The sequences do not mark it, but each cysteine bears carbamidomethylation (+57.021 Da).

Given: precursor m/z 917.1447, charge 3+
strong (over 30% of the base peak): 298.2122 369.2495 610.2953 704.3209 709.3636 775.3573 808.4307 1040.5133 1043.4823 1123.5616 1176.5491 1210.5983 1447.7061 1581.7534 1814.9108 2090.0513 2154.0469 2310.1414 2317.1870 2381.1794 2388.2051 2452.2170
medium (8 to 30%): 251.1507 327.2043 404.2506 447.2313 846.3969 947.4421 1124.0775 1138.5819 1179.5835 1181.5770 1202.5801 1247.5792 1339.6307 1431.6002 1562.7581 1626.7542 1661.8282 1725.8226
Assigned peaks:
y4+ 404.2506
y11+ 1202.5801
y12+ 1339.6307
y15+ 1626.7542
y16+ 1725.8226
y20+ 2154.0469
y22+ 2310.1414
y23+ 2381.1794
y24+ 2452.2170
b3+ 298.2122
b4+ 369.2495
y11-CH4SO+ 1138.5819
y15-CH4SO+ 1562.7581
y16-CH4SO+ 1661.8282
y20-CH4SO+ 2090.0513
y23-CH4SO+ 2317.1870
y24-CH4SO+ 2388.2051
Rank 1: ALLAAGVDTLVVDTAHGHQESM[Oxidation]ISAVK (90%)
Molecular formula: C118H197N33O40S; Error: +0.2 ppm; Matched intensity: 48%; Bonds covered: 9 of 26; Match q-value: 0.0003; Protein: GMP reductase (guaB3, A0ABY3ZAC7); Organism: Streptomyces rimosus; Neutral mass: 2748.412 Da; Order not fixed by the main ion series: A1-L3, G6-V7, D8-V11, D13-A15, G17-I23, S24-K27

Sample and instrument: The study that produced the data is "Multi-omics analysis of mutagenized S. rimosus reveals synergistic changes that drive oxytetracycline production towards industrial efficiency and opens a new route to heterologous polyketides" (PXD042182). Sample from Streptomyces rimosus subsp. rimosus. Sample conditions: material: cells. The protein sample was treated with trypsin for digestion. The measurements were made on Q Exactive HF. The software merged each recognised isotope cluster into one peak at charge 1.